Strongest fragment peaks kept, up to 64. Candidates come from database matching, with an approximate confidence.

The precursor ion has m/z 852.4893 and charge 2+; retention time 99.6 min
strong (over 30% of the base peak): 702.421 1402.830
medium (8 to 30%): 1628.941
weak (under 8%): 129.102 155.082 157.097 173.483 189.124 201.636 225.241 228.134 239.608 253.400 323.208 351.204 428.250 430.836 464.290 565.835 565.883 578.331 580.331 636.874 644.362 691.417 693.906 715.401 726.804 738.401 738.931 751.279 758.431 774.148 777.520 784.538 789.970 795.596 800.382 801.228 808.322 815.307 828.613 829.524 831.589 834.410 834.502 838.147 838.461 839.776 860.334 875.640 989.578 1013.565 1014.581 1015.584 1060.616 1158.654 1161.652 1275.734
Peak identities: 189.124 (y2) | 644.362 (y7) | 715.401 (y8) | 1013.565 (y11) | 157.097 (b2) | 228.134 (b3) | 578.331 (b7) | 691.417 (b8) | 989.578 (b11) | 1060.616 (b12) | 1628.941 (b18) | 129.102 (a2)
Ranking:
1. GVAPGPVIGLQAPSTGLLG	90%
Modifications: none | Elemental formula: C77H130N20O23 | Calculated mass: 1702.9618 Da | Precursor mass error: +1.3 ppm | Matched intensity: 19% | Bonds covered: 8 of 18 | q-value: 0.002 | From protein: SR-related and CTD-associated factor 4 (SCAF4, O95104) | Position in protein: 833-851 | Taxon: Homo sapiens | Order taken from the database: G1-V2, P4-V7, G9-Q11, P13-L17

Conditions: This one is from Homo sapiens. Experimental condition: run type: fraction series; strain: SK-N-MC expressing HLA-A*02:01; material: cells; health: Ewing sarcoma; treatment: untreated; extract: HLA class I peptides (bb7.2 immunoprecipitation); fraction: 9. These are peptides measured without any protease digest. Acquisition was done on Orbitrap Fusion.